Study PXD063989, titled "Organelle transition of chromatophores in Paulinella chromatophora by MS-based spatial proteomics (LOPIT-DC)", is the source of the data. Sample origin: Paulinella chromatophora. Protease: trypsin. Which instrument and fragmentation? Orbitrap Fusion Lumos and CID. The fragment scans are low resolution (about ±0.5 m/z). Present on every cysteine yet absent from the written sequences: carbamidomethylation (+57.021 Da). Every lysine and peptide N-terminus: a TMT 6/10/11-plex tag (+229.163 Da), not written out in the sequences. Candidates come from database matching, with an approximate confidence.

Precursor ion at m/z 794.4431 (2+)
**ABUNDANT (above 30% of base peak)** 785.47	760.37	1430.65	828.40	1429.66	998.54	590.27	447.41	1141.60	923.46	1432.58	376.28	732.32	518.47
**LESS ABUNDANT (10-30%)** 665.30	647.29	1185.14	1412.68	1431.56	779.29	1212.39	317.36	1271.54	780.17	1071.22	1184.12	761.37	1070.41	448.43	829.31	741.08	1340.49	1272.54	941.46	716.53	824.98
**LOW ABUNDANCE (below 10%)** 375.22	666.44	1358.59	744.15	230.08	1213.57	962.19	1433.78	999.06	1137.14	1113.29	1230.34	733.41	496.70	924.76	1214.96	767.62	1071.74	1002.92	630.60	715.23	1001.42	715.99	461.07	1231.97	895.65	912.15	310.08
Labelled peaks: 447.41 (y2) | 518.47 (y3) | 665.30 (y4) | 828.40 (y5) | 941.46 (y6) | 998.54 (y7) | 1271.54 (y10) | 317.36 (b1) | 461.07 (b3) | 590.27 (b4) | 647.29 (b5) | 760.37 (b6) | 923.46 (b7) | 1070.41 (b8) | 1141.60 (b9) | 1212.39 (b10) | 376.28 (y1 or a2) | 785.47 (precursor-18^2+) | 448.43 (y2 13C) | 666.44 (y4 13C) | 761.37 (b6 13C) | 829.31 (y5 13C) | 1213.57 (b10 13C) | 1272.54 (y10 13C)
ID: SSGEGIYFAAK [99%]
Mods: only the fixed ones | Calculated mass: 1586.8710 Da | Matched intensity: 58% | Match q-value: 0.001 | Order taken from the database: S2-G3